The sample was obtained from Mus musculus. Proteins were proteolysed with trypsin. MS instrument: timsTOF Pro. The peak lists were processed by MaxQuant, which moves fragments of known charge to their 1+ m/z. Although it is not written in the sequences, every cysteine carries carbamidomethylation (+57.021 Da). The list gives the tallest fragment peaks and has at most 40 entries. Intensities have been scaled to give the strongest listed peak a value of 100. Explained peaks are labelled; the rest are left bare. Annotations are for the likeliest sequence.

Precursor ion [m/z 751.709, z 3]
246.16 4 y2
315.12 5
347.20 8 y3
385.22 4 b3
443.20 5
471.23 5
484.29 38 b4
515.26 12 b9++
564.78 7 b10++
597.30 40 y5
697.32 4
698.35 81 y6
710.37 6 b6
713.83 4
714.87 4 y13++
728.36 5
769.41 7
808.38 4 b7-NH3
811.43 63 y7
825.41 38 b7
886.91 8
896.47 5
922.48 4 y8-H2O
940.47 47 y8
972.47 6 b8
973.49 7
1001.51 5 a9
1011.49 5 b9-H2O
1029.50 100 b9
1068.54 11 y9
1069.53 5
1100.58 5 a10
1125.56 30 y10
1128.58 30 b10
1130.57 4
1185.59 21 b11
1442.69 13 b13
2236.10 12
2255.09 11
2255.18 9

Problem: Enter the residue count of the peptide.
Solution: The peptide is 20 residues long.

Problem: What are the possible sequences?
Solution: RVEVPEDFGVGQEITSYTAR (0.99)

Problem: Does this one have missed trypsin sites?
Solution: 1 (after R1).